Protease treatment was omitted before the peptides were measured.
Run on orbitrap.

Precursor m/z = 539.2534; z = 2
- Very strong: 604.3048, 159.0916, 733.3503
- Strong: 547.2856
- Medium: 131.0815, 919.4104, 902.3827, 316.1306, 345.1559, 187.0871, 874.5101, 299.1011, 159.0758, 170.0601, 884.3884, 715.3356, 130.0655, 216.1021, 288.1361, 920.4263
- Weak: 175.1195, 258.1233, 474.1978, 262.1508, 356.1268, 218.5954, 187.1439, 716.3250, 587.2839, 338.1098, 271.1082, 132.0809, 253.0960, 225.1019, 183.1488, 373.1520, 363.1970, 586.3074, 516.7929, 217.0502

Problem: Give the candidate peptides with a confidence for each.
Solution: SAWEGPSTSR
Confidence: firm
Other possibilities: none found

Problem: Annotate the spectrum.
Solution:
  604.3048 y6
  159.0916 imm(W)
  733.3503 y7
  547.2856 y5
  131.0815 a2
  919.4104 y8
  902.3827 y8-NH3
  316.1306 int. WE
  345.1559 b3
  159.0758 b2
  715.3356 y7-H2O
  288.1361 int. WE-CO
  175.1195 y1
  258.1233 int. AW
  474.1978 b4
  262.1508 y2
  716.3250 y7-NH3
  587.2839 y6-NH3
  373.1520 int. WEG
  363.1970 y3

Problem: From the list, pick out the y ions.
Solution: y1, y2, y3, y5, y6, y7 and y8.

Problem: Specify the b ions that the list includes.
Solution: b2, b3 and b4.

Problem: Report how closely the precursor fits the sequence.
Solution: m/z (calc) = 539.2516; error = +3.3 ppm.